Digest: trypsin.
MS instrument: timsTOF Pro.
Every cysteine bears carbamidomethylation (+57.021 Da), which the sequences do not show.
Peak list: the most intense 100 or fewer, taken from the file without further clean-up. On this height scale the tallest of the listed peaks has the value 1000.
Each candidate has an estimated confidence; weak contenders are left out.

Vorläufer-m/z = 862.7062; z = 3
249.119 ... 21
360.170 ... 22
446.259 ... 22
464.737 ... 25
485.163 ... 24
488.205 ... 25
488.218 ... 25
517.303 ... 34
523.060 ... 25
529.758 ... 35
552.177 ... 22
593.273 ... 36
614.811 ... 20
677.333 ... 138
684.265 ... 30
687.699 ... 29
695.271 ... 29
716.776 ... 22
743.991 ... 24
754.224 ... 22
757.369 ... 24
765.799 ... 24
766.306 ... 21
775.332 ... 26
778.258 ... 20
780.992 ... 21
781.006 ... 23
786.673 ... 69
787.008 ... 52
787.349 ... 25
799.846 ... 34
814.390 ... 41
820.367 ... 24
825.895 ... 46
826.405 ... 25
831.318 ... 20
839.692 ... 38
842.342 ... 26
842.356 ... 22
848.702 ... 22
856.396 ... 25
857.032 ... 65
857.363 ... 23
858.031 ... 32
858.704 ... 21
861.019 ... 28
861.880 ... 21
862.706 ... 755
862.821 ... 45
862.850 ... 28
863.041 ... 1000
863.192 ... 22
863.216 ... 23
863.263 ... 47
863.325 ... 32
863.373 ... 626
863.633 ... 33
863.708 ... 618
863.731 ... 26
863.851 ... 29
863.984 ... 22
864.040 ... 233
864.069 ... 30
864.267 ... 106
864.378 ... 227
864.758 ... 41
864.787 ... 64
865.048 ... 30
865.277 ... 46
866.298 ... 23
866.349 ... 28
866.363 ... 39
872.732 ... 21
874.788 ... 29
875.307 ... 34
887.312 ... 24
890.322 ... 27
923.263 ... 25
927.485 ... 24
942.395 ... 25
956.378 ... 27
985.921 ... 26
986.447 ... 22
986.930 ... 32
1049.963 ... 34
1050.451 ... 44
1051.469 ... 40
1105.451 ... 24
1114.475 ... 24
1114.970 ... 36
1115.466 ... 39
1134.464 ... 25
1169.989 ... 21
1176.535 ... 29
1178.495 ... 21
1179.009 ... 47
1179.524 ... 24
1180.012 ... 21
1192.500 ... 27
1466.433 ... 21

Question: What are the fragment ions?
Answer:
517.303	y5
677.333	y6
814.390	y7
927.485	y8
593.273	y10(2+)
757.369	y13(2+)
825.895	y14(2+)
985.921	y16(2+)
1049.963	y17(2+)
1114.475	y18(2+)
1178.495	y19(2+)
488.218	b4
765.799	b12(2+)
1105.451	y18-H2O(2+)
1169.989	y19-NH3(2+)
857.032	precursor-NH3(3+)
862.706	precursor(3+)
766.306	b12(2+) isotope
857.363	precursor-NH3(3+) isotope
863.041	precursor(3+) isotope
1114.970	y18(2+) isotope
1115.466	y18(2+) 2nd isotope

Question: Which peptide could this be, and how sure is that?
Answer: MVQEQCCHSQLEELHCATGIR
Confidence in the match: firm, 99%
Close rivals: none

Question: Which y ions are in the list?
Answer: y5, y6, y7, y8, y10, y13, y14, y16, y17, y18 and y19.

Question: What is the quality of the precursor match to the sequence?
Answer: By calculation the m/z is 862.7154, which means an error of -10.6 ppm.

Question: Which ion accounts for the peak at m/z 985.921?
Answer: The peak at m/z 985.921 is y16(2+): the last 16 residues (CCHSQLEELHCATGIR), charge 2+.

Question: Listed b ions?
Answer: b4 and b12.